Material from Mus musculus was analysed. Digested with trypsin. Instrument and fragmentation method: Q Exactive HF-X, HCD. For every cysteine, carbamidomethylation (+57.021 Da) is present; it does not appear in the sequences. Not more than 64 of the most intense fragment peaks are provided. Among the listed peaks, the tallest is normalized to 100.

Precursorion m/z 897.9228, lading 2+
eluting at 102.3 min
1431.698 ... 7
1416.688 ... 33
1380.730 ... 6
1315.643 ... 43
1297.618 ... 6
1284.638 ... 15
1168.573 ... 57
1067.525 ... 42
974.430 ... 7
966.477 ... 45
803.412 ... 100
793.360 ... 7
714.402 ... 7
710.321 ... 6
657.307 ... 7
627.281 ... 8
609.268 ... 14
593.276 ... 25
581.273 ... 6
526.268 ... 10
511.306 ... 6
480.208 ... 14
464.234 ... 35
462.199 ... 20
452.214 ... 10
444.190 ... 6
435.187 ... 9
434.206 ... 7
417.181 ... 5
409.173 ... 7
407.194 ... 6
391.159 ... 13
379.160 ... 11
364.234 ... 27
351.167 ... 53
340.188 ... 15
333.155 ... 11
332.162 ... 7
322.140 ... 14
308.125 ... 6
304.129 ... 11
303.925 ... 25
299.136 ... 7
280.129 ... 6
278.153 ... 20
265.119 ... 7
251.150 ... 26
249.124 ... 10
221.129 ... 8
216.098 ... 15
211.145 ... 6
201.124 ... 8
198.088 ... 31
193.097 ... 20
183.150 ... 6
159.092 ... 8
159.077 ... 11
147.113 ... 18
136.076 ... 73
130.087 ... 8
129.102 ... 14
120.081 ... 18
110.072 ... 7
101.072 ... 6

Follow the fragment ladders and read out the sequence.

The precursor m/z of 897.9228 at charge 2+ translates to a neutral mass of 1793.831 Da.

y series read C-terminus first; origin at water plus a proton (19.018):
y1 147.113: +128.095 = K
y2 278.153: +131.040 = M
y3 464.234: +186.081 = W
y4 593.276: +129.042 = E
y6 803.412: +210.136 = a gap that could be L/I + P
y7 966.477: +163.065 = Y
y8 1067.525: +101.048 = T
y9 1168.573: +101.048 = T
y10 1315.643: +147.070 = F
y11 1416.688: +101.045 = T
Gap from the last y ion to MH+: 378.15 = a gap of unknown composition

Start at 1.007 (a proton) and follow the b series from the N-terminus:
b2 159.077: +158.070 = a gap that could be A + S, or G + T
b3 216.098: +57.021 = G
b4 379.160: +163.062 = Y
b5 480.208: +101.048 = T
b6 627.281: +147.073 = F

Putting the steps together: (158.070 Da)GYTFTTY(210.136 Da)EWMK. This is not a full sequence.

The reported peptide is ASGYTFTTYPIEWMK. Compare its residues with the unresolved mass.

The gap of 158.070 is AS, calculated 158.069.
The gap of 210.136 is PI, calculated 210.137.
Total: 1793.833 Da calculated, 1793.831 Da from the precursor.

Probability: 99%
Labelled peaks: 147.113 is y1; 278.153 is y2; 464.234 is y3; 593.276 is y4; 803.412 is y6; 966.477 is y7; 1067.525 is y8; 1168.573 is y9; 1315.643 is y10; 1416.688 is y11; 159.077 is b2; 216.098 is b3; 379.160 is b4; 480.208 is b5; 627.281 is b6; 129.102 is y1-H2O; 130.087 is y1-NH3; 198.088 is b3-H2O; 462.199 is b5-H2O; 609.268 is b6-H2O; 710.321 is b7-H2O; 974.430 is b9-H2O; 351.167 is a4; 452.214 is a5; 183.150 is PI-CO internal; 211.145 is PI internal; 221.129 is TF-CO internal; 249.124 is TF internal; 265.119 is YT internal; 304.129 is GYT-H2O internal; 308.125 is SGY internal; 322.140 is GYT internal; 340.188 is PIE internal; 409.173 is SGYT internal; 526.268 is PIEW internal; 657.307 is PIEWM internal; 120.081 is immonium F; 136.076 is immonium Y; 159.092 is immonium W